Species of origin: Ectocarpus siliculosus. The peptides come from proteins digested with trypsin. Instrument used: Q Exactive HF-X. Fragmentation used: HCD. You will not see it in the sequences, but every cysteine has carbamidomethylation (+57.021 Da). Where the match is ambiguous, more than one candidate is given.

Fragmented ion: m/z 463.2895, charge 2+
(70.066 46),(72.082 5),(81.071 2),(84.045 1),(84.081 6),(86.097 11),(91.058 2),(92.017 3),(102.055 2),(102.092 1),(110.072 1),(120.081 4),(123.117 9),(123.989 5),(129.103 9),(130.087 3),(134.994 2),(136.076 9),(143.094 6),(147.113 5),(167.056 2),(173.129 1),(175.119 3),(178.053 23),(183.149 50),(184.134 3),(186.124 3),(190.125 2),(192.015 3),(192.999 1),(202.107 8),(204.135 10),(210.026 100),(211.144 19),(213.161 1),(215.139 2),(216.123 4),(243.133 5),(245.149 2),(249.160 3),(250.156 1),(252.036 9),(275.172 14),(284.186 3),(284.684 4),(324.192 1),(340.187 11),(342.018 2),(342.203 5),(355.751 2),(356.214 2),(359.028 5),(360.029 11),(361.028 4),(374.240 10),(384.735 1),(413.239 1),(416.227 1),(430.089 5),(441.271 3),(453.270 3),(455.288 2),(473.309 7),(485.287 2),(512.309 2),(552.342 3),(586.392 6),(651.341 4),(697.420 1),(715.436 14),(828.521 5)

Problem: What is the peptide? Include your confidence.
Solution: PLEIVVAGK, 99%

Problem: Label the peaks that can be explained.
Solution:
147.113  y(1)
204.135  y(2)
275.172  y(3)
374.240  y(4)
473.309  y(5)
586.392  y(6)
715.436  y(7)
828.521  y(8)
211.144  b(2)
340.187  b(3)
453.270  b(4)
552.342  b(5)
129.103  y(1)-H2O
130.087  y(1)-NH3
186.124  y(2)-H2O
697.420  y(7)-H2O
183.149  a(2)
213.161  IV internal
215.139  LE-CO internal
243.133  LE internal
324.192  EIV-H2O internal
342.203  EIV internal
441.271  EIVV internal
455.288  LEIV internal
70.066  immonium P
72.082  immonium V
84.045  immonium E-H2O
84.081  immonium K-NH3
86.097  immonium L/I
102.055  immonium E

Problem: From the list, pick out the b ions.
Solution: b2, b3, b4 and b5.

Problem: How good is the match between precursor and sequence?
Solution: The error is 0.0 ppm relative to the theoretical m/z of 463.2895.